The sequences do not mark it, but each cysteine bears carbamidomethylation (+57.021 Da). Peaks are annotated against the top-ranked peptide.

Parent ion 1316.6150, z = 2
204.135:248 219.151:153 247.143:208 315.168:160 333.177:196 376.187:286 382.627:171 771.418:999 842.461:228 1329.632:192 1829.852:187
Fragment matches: y2 +GK = 204.135 | y3 +E = 333.177 | y7 = 771.418 | y8 +A = 842.461 | y13 = 1329.632 | b2 +VF = 247.143 | b3 +E = 376.187 | y3-H2O = 315.168 | a2 = 219.151
Suggested sequence: VFELLDAEEQEADDADAPELVEGK, 0.90
Elemental formula: C113H174N26O46
Calculated monoisotopic mass: 2631.2076 Da
Matched intensity: 88%
Backbone bonds with an ion: 7 of 23
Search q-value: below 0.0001
Measured neutral mass: 2631.215 Da

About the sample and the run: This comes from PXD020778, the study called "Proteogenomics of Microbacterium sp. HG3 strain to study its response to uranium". Sampled organism(s): Microbacterium sp. Experimental condition: strain: HG3. Protease: trypsin. Instrument of acquisition: Q Exactive HF.